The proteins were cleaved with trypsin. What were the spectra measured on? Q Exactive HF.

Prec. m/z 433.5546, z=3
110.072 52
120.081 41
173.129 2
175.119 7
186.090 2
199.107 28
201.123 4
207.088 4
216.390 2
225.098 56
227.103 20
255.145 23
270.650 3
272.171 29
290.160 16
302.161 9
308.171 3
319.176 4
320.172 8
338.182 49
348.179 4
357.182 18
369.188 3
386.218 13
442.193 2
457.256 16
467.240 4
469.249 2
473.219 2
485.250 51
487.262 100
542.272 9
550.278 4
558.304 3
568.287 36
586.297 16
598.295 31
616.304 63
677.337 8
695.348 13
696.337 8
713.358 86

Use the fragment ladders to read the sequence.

Precursor m/z 433.5546, charge 3+, neutral mass 1297.642 Da.

The y ladder begins at 19.018 (water plus a proton) and is read from the C-terminus:
y1 175.119: +156.101 = R
y2 272.171: +97.052 = P
y3 386.218: +114.047 = N
y4 487.262: +101.044 = T
y5 616.304: +129.042 = E
y6 713.358: +97.054 = P
Delta mass, final y ion to intact peptide (MH+): 585.29 = a gap, left open

b series, reading in from the N-terminus, initial value a proton (1.007):
b2 225.098: +224.091 = a gap consistent with H + S
b3 338.182: +113.084 = L/I
b4 485.250: +147.068 = F
b5 586.297: +101.047 = T

Reading, N- to C-terminus: <224.091>LFTPETNPR (unresolved stretches are given as masses). Read L as L or I.

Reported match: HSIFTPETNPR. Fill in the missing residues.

HS weighs 224.091, for the gap of 224.091.
Peptide mass: 1297.641 Da (calculated).

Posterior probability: 99%
Fragment annotation:
H immonium 110.072
F immonium 120.081
internal-SI-CO 173.129
y1 175.119
internal-TP 199.107
internal-SI 201.123
b2-H2O 207.088
b2 225.098
internal-PE 227.103
y2-NH3 255.145
y2 272.171
b3-H2O 320.172
b3 338.182
y6-H2O^2 348.179
y6^2 357.182
y3-NH3 369.188
y3 386.218
internal-PETN 442.193
a4 457.256
b4-H2O 467.240
y4-H2O 469.249
b4 485.250
y4 487.262
a5 558.304
b5-H2O 568.287
b5 586.297
y5-H2O 598.295
y5 616.304
y6-H2O 695.348
y6-NH3 696.337
y6 713.358